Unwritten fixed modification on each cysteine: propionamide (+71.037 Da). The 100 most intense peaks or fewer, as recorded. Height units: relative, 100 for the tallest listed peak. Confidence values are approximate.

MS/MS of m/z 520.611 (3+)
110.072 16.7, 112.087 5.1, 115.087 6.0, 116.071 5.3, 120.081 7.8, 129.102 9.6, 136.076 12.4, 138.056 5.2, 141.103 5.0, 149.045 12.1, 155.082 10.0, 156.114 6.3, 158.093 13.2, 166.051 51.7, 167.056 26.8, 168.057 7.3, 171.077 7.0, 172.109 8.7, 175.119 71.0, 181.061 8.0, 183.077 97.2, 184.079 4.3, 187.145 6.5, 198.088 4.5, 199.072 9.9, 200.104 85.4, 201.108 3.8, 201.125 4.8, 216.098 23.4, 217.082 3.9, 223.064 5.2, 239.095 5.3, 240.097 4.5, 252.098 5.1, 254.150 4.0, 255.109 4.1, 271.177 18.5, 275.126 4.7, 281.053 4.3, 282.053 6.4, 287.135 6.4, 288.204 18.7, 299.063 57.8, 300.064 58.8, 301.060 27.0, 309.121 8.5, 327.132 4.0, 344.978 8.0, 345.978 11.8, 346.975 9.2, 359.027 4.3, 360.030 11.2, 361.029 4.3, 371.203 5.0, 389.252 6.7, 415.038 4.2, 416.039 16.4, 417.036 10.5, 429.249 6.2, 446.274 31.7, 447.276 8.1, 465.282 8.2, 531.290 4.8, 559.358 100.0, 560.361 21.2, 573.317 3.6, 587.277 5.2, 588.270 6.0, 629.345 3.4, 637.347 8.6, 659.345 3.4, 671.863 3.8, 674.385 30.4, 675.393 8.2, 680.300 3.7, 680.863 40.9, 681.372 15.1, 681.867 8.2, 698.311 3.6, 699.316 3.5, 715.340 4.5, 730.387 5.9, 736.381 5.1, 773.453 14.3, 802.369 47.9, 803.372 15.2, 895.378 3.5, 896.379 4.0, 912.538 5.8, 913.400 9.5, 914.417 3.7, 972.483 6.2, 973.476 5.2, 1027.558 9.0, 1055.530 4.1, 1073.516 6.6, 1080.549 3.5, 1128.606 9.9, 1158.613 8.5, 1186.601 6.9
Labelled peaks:
  175.12 y(1)
  288.20 y(2)
  389.25 y(3)
  446.27 y(4)
  559.36 y(5)
  674.39 y(6)
  773.45 y(7)
  465.28 y(8)^2
  573.32 y(10)^2
  637.35 y(11)^2
  680.86 y(12)^2
  200.10 b(2)
  287.14 b(3)
  158.09 y(1)-NH3
  271.18 y(2)-NH3
  429.25 y(4)-NH3
  912.54 y(8)-NH3
  1027.56 y(9)-NH3
  1128.61 y(10)-NH3
  671.86 y(12)-H2O^2
  736.38 y(13)-NH3^2
  183.08 b(2)-NH3
  172.11 a(2)
  198.09 QS-H2O internal
  199.07 TD-H2O internal
  216.10 QS internal
  217.08 TD internal
  371.20 DRV internal
  112.09 imm R-NH3
  184.08 b(2)-NH3 iso1
  201.11 b(2) iso1
  447.28 y(4) iso1
  560.36 y(5) iso1
  675.39 y(6) iso1
Leading candidate: AQSQTDRVDLGTLR
Confidence: high
Molecular formula: C63H110N22O24 | Calculated monoisotopic mass: 1558.8063 Da | Share of listed intensity explained: 51% | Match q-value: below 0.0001 | Species: Homo sapiens

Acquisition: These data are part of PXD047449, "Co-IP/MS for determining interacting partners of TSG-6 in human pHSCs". Source organism: Homo sapiens. Recorded for this sample: material: primary hepatic stellate cells; treatment: recombinant His-tagged TSG-6; time: 2 h; extract: anti-His tag co-immunoprecipitation. Enzymatic digestion was performed using trypsin. Instrument: Orbitrap Fusion, HCD.